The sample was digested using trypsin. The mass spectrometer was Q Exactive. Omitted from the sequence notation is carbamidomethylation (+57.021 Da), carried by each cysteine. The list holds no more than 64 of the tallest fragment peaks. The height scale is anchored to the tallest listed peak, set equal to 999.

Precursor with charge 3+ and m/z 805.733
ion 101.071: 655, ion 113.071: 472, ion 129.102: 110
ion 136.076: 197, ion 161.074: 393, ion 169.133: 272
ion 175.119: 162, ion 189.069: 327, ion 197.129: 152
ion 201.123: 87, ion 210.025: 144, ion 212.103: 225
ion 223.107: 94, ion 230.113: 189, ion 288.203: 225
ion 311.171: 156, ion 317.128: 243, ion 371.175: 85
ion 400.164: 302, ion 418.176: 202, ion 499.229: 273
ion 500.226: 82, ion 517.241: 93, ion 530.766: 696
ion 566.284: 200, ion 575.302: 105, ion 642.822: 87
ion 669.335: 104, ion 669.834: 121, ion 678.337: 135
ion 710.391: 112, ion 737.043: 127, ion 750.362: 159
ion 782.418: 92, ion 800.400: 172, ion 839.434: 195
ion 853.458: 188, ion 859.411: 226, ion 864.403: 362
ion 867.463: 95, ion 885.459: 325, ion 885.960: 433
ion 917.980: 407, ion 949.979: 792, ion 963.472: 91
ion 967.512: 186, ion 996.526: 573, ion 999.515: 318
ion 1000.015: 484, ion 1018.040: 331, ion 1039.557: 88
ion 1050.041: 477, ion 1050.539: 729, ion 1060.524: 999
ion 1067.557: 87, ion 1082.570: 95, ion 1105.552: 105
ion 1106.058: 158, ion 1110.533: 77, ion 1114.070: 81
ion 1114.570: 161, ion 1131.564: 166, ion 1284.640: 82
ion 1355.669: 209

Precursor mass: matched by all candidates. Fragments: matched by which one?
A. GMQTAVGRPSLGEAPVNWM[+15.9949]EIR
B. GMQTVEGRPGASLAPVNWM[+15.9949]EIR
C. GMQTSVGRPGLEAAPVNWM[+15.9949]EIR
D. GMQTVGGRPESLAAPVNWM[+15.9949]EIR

Answer: B
For the b and y ions, the match counts are 20 for A, 23 for B, 19 for C and 21 for D.

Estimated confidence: 0.95
Matched peaks: y8 (1060.524); y17^2+ (949.979); y19^2+ iso1 (1050.539); y8^2+ (530.766); imm(Q) (101.071); y8-CH4SO (996.526); y18^2+ iso1 (1000.015); y19^2+ (1050.041); y16^2+ iso1 (885.960); y17-CH4SO^2+ (917.980); a2 (161.074); y6 (864.403); y19-CH4SO^2+ (1018.040); b2 (189.069); y16^2+ (885.459); y18^2+ (999.515); b4-H2O (400.164); b5-H2O (499.229); int(PV-CO) (169.133); b3 (317.128); b8 (859.411); int(QT-H2O) (212.103); y2 (288.203); b14 (1355.669); b4 (418.176); y9^2+ (566.284); int(QT) (230.113); y16-CH4SO^2+ (853.458); y18-CH4SO^2+ (967.512); y6-CH4SO (800.400); y9 (1131.564); y1 (175.119); y20^2+ iso1 (1114.570); y5 (750.362); y20-NH3^2+ iso1 (1106.058); int(PVN) (311.171); int(PV) (197.129); b14^2+ (678.337); b14-NH3^2+ (669.834); y20-NH3^2+ (1105.552); b14-H2O^2+ (669.335); b5 (517.241); y7 (963.472); b13^2+ (642.822); y9-CH4SO (1067.557); int(TV) (201.123); b13 (1284.640); y20^2+ (1114.070)